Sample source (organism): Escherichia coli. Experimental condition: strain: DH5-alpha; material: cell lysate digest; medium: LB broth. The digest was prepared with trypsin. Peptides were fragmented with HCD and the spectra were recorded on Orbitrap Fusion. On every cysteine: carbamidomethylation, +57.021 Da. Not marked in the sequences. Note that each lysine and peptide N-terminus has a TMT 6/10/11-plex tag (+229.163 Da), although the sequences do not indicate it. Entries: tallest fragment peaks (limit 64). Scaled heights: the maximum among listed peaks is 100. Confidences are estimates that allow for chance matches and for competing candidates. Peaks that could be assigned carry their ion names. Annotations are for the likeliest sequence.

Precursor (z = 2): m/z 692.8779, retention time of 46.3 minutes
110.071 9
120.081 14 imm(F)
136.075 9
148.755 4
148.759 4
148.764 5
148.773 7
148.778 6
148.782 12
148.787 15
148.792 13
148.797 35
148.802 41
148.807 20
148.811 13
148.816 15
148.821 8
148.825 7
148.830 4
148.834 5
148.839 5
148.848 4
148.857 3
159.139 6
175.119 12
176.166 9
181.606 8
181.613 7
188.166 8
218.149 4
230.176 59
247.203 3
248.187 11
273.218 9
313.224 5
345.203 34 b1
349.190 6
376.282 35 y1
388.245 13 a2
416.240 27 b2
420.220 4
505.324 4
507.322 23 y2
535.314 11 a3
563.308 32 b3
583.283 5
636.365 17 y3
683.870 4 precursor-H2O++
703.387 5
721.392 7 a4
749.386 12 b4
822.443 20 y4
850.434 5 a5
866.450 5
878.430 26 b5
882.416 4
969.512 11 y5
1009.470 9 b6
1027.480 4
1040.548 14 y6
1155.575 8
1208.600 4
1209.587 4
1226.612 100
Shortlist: {"DAFWEMK": "99%"}
Elemental formula: C59[13C]8H99N11[15N]2O16S | Calculated monoisotopic mass: 1383.7263 Da | Error: +10.8 ppm | Bond coverage: 6 of 6 | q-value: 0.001 | Protein: Cytochrome bo(3) ubiquinol oxidase subunit 1 (cyoB, P0ABJ0) | Position in protein: 562-568